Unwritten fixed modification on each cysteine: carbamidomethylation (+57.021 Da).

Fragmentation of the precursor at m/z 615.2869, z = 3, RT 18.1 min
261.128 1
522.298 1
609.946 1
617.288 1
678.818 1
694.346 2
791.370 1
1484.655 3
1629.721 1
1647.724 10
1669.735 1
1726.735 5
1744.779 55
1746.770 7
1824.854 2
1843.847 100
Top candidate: VPYEIVEAPNGDAYIR plus a calcium ion in place of two protons (+37.947 Da), site not determined
Assignment confidence: 40%
Competing matches: other (prob. 60%)
Identified fragments: 522.30 [y4], 694.35 [y6], 1484.66 [y13], 1647.72 [y14], 1744.78 [y15], 1669.74 [b15], 791.37 [y7-NH3], 1629.72 [y14-H2O], 1726.74 [y15-H2O], 1843.85 [precursor]

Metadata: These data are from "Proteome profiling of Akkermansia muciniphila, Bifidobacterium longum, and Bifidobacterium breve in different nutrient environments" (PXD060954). Sampled organism(s): Akkermansia muciniphila ATCC BAA-835. The sample: strain: ATCC BAA-835; treatment: monoculture; medium: BHI base medium; material: cell pellet; time: 24 h. Proteins were subjected to digestion with trypsin. Mass spectrometer used: timsTOF Pro.